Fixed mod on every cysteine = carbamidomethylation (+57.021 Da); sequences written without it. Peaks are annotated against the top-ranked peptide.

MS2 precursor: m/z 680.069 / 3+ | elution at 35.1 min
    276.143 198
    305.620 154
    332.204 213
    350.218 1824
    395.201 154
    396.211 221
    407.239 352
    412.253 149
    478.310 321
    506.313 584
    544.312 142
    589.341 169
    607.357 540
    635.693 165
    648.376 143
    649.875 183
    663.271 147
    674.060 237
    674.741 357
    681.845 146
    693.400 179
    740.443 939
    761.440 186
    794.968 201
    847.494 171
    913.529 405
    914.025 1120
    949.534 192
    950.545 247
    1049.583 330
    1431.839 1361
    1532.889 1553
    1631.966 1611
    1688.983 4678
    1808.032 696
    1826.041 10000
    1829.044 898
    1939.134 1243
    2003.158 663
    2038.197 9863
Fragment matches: 332.20 b3-18, 350.22 b3, 395.20 internal HGVT, 407.24 b4, 506.31 b5, 589.34 b6-18, 607.36 b6, 649.88 b12^2+, 674.06 parent-18^3+, 740.44 y7, 847.49 b16^2+, 913.53 y17^2+, 950.55 y9-18, 1431.84 y13, 1532.89 y14, 1631.97 y15, 1688.98 y16, 1808.03 y17-18, 1826.04 y17, 1939.13 y18, 2038.20 parent
Best hit: VLHGVTPIRPLDVQAPAVR [90%]
Modified residues: none
Monoisotopic mass: 2037.1847 Da
Intensity explained: 86%
Cleavages seen: 8 of 18
Neutral mass: 2037.185 Da
Residues whose order the peaks leave open: P7-D12, V13-P16, A17-R19

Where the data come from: The sample under study is from Caulobacter vibrioides NA1000. Sample conditions: strain: NA1000; material: whole cells. Proteins were subjected to digestion with trypsin. Spectra were acquired on timsTOF Pro.